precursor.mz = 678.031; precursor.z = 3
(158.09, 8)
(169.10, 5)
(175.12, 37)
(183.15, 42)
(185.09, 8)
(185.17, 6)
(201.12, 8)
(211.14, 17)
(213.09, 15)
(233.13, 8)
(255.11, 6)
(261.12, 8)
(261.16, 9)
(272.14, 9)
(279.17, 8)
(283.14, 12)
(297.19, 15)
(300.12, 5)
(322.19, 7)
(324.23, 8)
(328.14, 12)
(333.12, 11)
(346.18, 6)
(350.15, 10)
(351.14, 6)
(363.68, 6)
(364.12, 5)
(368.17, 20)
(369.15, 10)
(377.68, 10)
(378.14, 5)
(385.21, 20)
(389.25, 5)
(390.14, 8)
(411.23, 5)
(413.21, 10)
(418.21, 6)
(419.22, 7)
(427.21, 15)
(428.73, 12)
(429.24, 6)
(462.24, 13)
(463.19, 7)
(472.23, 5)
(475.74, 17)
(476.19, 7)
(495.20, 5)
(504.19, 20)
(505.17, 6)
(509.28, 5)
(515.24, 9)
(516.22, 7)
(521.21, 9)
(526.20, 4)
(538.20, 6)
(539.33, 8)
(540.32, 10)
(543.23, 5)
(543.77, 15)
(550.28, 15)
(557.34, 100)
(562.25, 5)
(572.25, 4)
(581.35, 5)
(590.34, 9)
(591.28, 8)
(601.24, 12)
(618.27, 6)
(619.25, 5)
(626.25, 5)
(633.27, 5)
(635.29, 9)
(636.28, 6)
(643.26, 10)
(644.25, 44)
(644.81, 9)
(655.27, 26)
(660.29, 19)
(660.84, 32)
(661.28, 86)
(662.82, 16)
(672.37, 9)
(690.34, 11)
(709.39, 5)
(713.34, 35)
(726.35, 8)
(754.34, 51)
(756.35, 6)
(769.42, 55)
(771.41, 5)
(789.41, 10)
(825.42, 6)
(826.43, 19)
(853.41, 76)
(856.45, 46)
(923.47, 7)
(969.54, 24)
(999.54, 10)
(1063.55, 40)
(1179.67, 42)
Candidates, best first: {"KYSEM[Oxidation]VVPILSPDPAKNK": "99%"}
Modified residues: oxidation on M5 | Theoretical neutral mass: 2031.0711 Da | Matched intensity: 46% | Organism: Chlamydomonas reinhardtii | Order taken from the database: K1-M5, P14-A15, N17-K18
What each peak is: 261.16 y2; 279.17 y5++; 297.19 internal-PAK; 300.12 internal-SPD; 324.23 internal-PIL; 328.14 b5++; 346.18 internal-M[Oxidation]VV; 364.12 internal-SEM[Oxidation]; 377.68 b6++; 385.21 y7++; 389.25 y3; 411.23 internal-PAKN; 427.21 b7++; 428.73 y8++; 463.19 internal-SEM[Oxidation]V; 475.74 b8++; 509.28 internal-PDPAK; 540.32 y5-NH3; 557.34 y5; 590.34 y11++; 591.28 b5-CH4SO; 655.27 b5; 672.37 y6; 690.34 b6-CH4SO; 726.35 a6; 754.34 b6; 769.42 y7; 789.41 b7-CH4SO; 825.42 a7; 853.41 b7; 856.45 y8; 969.54 y9; 1063.55 b9; 1179.67 y11

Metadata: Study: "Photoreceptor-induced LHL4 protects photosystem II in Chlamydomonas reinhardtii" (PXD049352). Sample from Chlamydomonas reinhardtii. Protein digestion was performed with trypsin. Acquisition was done on Orbitrap Exploris 480.